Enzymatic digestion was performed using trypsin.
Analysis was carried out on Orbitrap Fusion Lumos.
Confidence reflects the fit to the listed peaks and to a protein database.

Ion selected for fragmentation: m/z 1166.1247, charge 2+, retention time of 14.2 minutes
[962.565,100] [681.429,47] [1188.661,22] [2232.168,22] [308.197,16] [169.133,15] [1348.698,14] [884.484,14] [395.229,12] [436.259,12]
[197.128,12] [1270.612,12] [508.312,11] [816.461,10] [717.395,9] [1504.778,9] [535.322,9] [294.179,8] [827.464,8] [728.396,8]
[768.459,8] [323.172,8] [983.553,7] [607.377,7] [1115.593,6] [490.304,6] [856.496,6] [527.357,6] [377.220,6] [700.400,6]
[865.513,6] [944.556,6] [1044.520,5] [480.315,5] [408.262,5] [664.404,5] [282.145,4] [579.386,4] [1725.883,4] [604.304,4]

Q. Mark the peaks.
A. 527.357 [y(5)+], 681.429 [y(7)+ +PG], 768.459 [y(8)+ +S], 865.513 [y(9)+ +P], 962.565 [y(10)+ +P], 1188.661 [y(12)+ +PE], 1348.698 [y(13)+ +C(+57.02)], 1504.778 [y(15)+ +GV], 2232.168 [y(22)+], 197.128 [b(2)+ +VP], 294.179 [b(3)+ +P], 607.377 [b(6)+ +LSL], 664.404 [b(7)+ +G], 827.464 [b(8)+ +Y], 884.484 [b(9)+ +G], 983.553 [b(10)+ +V], 944.556 [y(10)-H2O+], 169.133 [a(2)+], 579.386 [a(6)+], 856.496 [a(9)+], 282.145 [internal PPS], 308.197 [internal PPL], 323.172 [internal PGPA], 395.229 [internal PPLS], 508.312 [internal PPLSL], 535.322 [internal PGPALV]

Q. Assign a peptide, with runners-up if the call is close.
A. VPPLSLGYGVC(+57.02)PEPPSPGPALVK, probability 99%